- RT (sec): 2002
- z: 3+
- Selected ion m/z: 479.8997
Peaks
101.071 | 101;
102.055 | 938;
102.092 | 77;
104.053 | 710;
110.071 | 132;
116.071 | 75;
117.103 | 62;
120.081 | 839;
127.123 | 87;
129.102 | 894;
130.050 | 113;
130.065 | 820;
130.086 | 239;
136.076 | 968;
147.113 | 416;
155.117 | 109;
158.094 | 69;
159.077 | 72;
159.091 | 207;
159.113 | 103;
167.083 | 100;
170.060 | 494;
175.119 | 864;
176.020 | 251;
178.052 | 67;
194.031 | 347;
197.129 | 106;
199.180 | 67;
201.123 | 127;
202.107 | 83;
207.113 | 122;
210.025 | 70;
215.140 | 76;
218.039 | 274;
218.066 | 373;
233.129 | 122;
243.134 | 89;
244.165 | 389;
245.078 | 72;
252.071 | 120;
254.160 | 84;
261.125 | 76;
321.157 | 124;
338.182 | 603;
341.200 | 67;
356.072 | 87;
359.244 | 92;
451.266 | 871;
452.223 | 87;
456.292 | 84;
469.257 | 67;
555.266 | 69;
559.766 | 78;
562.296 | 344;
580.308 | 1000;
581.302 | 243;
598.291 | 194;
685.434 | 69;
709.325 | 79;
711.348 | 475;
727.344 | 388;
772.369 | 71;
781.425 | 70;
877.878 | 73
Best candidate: (+26.02)-KWQEEMELYR
Match confidence: moderate
Measured neutral mass: 1436.677 Da
Matched peaks:
175.119,y1+
338.182,y2+
451.266,y3+
580.308,y4+
711.348,y5+
155.117,b1+
341.200,b2+
469.257,b3+
598.291,b4+
727.344,b5+
158.094,y1-NH3+
321.157,y2-NH3+
562.296,y4-H2O+
452.223,b3-NH3+
709.325,b5-H2O+
127.123,a1+
215.140,internal EL-CO
243.134,internal EL
101.071,imm. Q
102.055,imm. E
104.053,imm. M
136.076,imm. Y
159.091,imm. W

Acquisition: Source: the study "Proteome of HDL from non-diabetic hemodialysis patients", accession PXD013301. The sample material stems from Homo sapiens. Sample details: material: HDL from plasma; clinical group: hemodialysis, non-diabetic. Digestion protease: trypsin. The instrument was Q Exactive.